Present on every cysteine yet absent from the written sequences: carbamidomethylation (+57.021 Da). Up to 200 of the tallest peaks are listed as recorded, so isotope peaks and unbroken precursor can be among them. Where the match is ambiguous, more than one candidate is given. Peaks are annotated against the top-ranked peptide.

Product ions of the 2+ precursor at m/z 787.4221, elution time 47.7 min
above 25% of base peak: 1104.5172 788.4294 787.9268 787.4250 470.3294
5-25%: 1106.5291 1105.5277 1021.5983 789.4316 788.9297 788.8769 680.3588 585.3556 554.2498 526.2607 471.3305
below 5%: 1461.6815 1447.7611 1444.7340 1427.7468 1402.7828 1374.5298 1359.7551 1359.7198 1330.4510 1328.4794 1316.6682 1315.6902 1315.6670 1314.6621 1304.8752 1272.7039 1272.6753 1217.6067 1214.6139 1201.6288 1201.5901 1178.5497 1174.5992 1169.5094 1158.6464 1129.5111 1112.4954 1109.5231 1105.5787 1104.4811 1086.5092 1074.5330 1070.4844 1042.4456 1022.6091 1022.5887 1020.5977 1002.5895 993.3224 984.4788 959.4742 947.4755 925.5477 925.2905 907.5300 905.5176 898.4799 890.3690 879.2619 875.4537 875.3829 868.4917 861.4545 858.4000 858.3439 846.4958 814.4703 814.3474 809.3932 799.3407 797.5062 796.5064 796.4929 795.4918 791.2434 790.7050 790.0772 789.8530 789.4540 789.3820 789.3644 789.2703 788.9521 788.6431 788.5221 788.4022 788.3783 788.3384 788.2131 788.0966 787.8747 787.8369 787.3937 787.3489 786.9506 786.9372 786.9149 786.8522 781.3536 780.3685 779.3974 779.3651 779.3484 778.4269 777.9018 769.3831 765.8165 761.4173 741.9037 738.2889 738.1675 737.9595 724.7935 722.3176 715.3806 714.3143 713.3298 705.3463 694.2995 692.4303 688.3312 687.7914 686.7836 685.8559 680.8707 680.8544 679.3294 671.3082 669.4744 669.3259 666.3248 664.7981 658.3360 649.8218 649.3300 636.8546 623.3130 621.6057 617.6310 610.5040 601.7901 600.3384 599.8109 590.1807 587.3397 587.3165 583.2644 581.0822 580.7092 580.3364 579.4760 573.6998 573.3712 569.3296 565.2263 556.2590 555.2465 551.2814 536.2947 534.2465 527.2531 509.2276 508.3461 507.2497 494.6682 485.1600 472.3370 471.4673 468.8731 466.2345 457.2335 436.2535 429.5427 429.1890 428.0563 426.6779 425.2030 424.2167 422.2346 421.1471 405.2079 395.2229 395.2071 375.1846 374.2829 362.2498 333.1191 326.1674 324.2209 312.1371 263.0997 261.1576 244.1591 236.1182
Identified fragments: int(PID) (326.1674); int(PQPI) (436.2535); y4 (470.3294); y4 13C (471.3305); y4 13C2 (472.3370); a5 (526.2607); int(PQPID) (551.2814); b5 (554.2498); y5 (585.3556); y11 2+ (636.8546); b12-NH3 2+ (649.3300); y12 2+ (680.3588); y12 2+ 13C (680.8544); prec-H2O 2+ (778.4269); b7 (779.3651); b7 13C (780.3685); prec 2+ (787.4250); prec 2+ 13C (787.9268); y7 (795.4918); y7 13C (796.4929); b8-H2O (858.4000); y9-H2O (1002.5895); y9 (1020.5977); y9 13C (1021.5983); y9 13C2 (1022.6091); b10-H2O (1086.5092); b10 (1104.5172); b10 13C (1105.5277); b10 13C2 (1106.5291); b11 (1201.5901); y11 (1272.6753); b12 (1314.6621); b12 13C (1315.6670); b12 13C2 (1316.6682); y12 (1359.7198); b13 (1427.7468)
Leading candidate: TISDHPQPIDPLLK (confidence 99%)
PTMs: none | Formula: C71H116N18O22 | Theoretical neutral mass: 1572.8512 Da | Bond coverage: 9 of 13 | Precursor neutral mass: 1572.830 Da | Cleavage: one end was not made by the enzyme

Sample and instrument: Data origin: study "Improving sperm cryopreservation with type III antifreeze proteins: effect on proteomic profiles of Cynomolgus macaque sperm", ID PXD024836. Experimental condition: organism: Macaca fascicularis; material: sperm. Cleaved with trypsin. The measurements were made on timsTOF Pro.